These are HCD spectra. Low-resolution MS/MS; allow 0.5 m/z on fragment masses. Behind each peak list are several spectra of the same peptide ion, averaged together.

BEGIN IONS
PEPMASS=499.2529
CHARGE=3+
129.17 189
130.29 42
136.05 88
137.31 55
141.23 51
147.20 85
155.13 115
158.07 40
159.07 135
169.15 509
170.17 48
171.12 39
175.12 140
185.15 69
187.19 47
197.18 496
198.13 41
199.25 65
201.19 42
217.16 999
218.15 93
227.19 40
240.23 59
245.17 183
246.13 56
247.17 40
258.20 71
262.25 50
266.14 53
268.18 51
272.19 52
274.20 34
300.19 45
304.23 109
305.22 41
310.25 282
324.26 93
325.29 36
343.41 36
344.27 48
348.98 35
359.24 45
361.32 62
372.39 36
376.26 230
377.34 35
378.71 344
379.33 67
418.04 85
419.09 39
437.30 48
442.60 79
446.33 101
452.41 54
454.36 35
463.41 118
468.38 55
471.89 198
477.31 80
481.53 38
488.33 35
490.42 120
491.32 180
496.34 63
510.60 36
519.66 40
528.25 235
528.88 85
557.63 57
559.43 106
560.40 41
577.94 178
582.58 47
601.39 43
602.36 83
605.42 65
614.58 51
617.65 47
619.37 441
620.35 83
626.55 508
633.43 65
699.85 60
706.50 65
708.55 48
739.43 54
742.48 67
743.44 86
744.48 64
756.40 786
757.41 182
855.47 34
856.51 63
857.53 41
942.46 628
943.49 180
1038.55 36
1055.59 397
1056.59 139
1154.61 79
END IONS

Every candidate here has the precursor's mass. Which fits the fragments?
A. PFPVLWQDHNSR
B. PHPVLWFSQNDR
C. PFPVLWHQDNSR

Answer: C, PFPVLWHQDNSR. b and y ions that find a matching peak: 16 for A, 7 for B and 20 for C.

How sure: firm, 99%
Interpreted peaks:
159.07  imm W
175.12  y1
217.16  a2
227.19  b2-18
245.17  b2
262.25  y2
310.25  y5^2+
324.26  b3-18
359.24  y3-17
376.26  y3
377.34  y3 13C
378.71  y6^2+
418.04  y10^3+
471.89  y7^2+
491.32  y4
528.25  y8^2+
577.94  y9^2+
602.36  y5-17
619.37  y5
620.35  y5 13C
626.55  y10^2+
756.40  y6
757.41  y6 13C
942.46  y7
943.49  y7 13C
1055.59  y8
1056.59  y8 13C
1154.61  y9